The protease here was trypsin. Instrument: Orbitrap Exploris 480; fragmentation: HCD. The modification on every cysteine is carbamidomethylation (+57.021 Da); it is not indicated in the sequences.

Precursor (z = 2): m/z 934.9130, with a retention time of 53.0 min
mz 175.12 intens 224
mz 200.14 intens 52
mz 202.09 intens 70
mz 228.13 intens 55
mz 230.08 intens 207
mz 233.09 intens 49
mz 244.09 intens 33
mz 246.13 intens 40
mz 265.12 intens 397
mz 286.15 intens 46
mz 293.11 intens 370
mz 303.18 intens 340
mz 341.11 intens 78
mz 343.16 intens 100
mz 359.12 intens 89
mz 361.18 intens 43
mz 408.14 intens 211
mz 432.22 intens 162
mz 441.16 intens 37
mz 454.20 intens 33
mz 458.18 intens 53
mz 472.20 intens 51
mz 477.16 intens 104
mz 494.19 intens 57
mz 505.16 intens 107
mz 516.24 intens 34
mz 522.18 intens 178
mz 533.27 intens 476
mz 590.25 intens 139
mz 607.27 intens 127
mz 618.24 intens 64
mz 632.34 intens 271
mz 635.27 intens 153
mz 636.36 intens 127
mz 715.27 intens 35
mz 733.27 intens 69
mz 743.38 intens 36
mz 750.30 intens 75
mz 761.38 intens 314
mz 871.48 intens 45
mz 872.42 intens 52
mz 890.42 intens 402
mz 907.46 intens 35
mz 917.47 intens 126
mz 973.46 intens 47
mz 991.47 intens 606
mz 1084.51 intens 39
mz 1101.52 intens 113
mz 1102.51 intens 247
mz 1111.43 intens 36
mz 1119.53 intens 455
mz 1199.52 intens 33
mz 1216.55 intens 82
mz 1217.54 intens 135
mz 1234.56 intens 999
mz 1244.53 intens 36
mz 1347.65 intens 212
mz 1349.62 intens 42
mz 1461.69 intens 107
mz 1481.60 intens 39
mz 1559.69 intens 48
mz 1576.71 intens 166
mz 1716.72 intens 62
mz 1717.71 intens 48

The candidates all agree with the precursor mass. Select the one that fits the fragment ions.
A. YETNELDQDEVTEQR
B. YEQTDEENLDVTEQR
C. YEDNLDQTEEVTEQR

YEDNLDQTEEVTEQR, labeled C.

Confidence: 0.99
Matched peaks: y1 175.12, internal-NL-28 200.14, internal-NL 228.13, internal-DN 230.08, internal-DQ 244.09, a2 265.12, y2-17 286.15, b2 293.11, y2 303.18, internal-EDN-18 341.11, internal-DNL 343.16, internal-EDN 359.12, b3 408.14, y3 432.22, internal-EDNL 472.20, a4 494.19, b4-17 505.16, y4-17 516.24, b4 522.18, y4 533.27, a5 607.27, b5-17 618.24, y5 632.34, b5 635.27, b6-17 733.27, y6-18 743.38, b6 750.30, y6 761.38, y7-18 872.42, y7 890.42, y8-18 973.46, y8 991.47, y9-18 1101.52, y9-17 1102.51, y9 1119.53, y10-18 1216.55, y10-17 1217.54, y10 1234.56, y11 1347.65, y12 1461.69, y13-17 1559.69, y13 1576.71